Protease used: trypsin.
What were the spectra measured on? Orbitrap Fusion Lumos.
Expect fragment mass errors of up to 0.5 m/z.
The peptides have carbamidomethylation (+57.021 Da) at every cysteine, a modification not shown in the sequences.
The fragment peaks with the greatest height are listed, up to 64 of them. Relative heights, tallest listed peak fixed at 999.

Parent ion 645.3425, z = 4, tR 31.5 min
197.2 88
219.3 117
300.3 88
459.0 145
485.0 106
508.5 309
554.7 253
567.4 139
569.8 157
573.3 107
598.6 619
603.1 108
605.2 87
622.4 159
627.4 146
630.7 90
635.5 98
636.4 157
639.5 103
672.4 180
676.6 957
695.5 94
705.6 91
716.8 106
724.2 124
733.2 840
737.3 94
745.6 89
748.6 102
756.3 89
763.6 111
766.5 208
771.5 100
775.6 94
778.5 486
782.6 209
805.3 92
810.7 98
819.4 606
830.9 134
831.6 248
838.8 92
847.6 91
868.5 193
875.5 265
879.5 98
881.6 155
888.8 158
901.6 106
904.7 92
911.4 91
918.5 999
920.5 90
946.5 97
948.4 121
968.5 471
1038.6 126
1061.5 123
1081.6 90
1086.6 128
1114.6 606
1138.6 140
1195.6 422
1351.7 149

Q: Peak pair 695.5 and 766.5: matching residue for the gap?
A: The difference is 71.0, which corresponds to alanine (A), residue mass 71.0.

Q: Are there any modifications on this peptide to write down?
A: No, none.

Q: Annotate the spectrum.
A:
918.5,b8
676.6,y14++
733.2,y15++
598.6,y12++
1114.6,b10
819.4,b7
778.5,y23+++
968.5,y9
1195.6,y12
508.5,b9++
782.6,y16++
766.5,y7
569.8,y11++
881.6,y8
1351.7,y14
1138.6,y11
567.4,y5
830.9,y17++
1086.6,a10
219.3,a2
485.0,y9++
695.5,y6
1081.6,y10

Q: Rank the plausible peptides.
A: FVAERTDVPVIGVGGISDAKGAYEK, confident, 99%

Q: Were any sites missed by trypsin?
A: The count is 2, after R5 and K20.

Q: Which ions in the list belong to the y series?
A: y5, y6, y7, y8, y9, y10, y11, y12, y14, y15, y16, y17 and y23.

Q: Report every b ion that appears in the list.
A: b7, b8, b9 and b10.